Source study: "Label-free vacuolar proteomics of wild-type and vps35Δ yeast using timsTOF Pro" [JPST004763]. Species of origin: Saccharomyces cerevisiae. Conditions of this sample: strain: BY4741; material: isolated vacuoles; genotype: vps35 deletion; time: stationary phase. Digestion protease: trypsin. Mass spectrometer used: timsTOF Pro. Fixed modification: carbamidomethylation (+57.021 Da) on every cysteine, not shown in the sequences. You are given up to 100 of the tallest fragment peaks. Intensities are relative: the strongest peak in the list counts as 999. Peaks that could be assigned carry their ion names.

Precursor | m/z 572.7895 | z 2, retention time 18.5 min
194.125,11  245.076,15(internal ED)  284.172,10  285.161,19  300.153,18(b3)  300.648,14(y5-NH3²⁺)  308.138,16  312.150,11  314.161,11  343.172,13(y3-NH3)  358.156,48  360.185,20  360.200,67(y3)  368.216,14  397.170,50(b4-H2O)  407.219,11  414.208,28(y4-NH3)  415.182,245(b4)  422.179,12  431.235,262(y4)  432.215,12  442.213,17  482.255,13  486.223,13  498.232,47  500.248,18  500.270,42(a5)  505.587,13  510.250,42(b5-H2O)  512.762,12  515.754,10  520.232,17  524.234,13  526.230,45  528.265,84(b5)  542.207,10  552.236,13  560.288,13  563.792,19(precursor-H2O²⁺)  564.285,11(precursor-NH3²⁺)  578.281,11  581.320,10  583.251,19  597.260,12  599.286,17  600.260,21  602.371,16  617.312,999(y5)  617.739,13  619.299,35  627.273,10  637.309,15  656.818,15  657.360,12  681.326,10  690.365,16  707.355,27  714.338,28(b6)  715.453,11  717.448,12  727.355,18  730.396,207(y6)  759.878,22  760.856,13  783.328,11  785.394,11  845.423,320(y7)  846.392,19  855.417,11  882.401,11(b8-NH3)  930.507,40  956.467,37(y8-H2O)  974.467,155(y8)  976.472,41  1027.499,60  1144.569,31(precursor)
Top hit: GLEDIWANAR
Reliability: 99%
Formula: C50H77N15O16
Calculated mass: 1143.5673 Da
Mass error: -2.5 ppm
Matched intensity: 73%
Bonds covered: 6 of 9